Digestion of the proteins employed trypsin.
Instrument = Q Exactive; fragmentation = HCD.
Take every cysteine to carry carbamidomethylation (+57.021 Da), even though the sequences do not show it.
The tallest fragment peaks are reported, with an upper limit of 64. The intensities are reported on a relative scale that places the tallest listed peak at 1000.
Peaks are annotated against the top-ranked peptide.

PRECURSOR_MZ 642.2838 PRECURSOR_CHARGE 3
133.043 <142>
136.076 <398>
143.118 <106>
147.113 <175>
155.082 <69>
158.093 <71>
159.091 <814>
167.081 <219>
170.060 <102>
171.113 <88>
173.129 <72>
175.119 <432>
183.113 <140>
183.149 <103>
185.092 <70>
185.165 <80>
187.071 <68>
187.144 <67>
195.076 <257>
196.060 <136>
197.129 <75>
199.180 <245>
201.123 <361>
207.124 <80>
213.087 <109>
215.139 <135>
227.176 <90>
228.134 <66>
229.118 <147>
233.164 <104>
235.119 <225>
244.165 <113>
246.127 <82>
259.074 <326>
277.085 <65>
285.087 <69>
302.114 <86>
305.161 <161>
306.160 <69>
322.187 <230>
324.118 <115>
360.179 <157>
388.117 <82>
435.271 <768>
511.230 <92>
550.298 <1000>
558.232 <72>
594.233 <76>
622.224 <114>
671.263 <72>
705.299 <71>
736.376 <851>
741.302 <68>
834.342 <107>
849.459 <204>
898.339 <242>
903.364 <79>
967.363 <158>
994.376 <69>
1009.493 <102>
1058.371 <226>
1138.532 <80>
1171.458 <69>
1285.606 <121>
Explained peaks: 133.043 [imm. C(cam)], 158.093 [y(1)-17], 159.091 [imm. W], 175.119 [y(1)], 201.123 [internal-DL-28], 207.124 [internal-PH-28], 213.087 [b(2)-64], 229.118 [internal-DL], 235.119 [internal-PH], 259.074 [b(2)-18], 277.085 [b(2)], 302.114 [internal-WD], 305.161 [y(2)-17], 322.187 [y(2)], 360.179 [y(5)-17(2+)], 388.117 [b(3)-18], 435.271 [y(3)], 511.230 [internal-EPHF], 550.298 [y(4)], 622.224 [b(5)-18], 671.263 [internal-PHFEC], 736.376 [y(5)], 849.459 [y(6)], 898.339 [b(7)-18], 1009.493 [y(7)], 1058.371 [b(8)-18], 1138.532 [y(8)], 1171.458 [b(9)-18], 1285.606 [y(9)]
Ranked matches:
* EM[Oxidation]EPHFECLWDLFR (99%)
Formula: C87H121N21O25S2 | Theoretical neutral mass: 1923.8284 Da | Share of listed intensity explained: 65% | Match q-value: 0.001